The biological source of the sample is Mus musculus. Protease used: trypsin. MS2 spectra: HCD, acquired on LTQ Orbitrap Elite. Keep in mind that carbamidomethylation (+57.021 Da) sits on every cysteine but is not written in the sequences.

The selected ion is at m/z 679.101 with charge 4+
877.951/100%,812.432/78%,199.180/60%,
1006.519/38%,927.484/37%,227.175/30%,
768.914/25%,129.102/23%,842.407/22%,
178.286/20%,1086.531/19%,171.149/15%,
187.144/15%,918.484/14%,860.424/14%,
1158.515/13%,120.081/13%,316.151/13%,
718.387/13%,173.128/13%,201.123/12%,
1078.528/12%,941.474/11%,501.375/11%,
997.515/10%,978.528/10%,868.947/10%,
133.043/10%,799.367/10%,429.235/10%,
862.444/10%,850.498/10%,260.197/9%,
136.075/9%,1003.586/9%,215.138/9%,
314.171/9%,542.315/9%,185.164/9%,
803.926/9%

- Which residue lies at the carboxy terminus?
  K = lysine.

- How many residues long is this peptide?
  24 residues.

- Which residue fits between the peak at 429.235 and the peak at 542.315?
  The spacing of 113.080 matches leucine or isoleucine (L/I), whose residue mass is 113.084.

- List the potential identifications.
  - LLSDLCGTVMSTNDVEKSFDKLLK, probability 0.99

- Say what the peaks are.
  y15++ at 877.951, y14++ at 812.432, a2 at 199.180, y18++ at 1006.519, y16++ at 927.484, b2 at 227.175, y13++ at 768.914, y1-H2O at 129.102, b8-H2O at 842.407, y19++ at 1086.531, y3++ at 187.144, y16-H2O++ at 918.484, b8 at 860.424, Imm-F at 120.081, int. LSD at 316.151, y12++ at 718.387, int. LS-CO at 173.128, int. LS at 201.123, b9-H2O at 941.474, y4 at 501.375, y18-H2O++ at 997.515, y15-H2O++ at 868.947, Imm-C(cam) at 133.043, b4 at 429.235, y7 at 850.498, y2 at 260.197, b5 at 542.315, y14-NH3++ at 803.926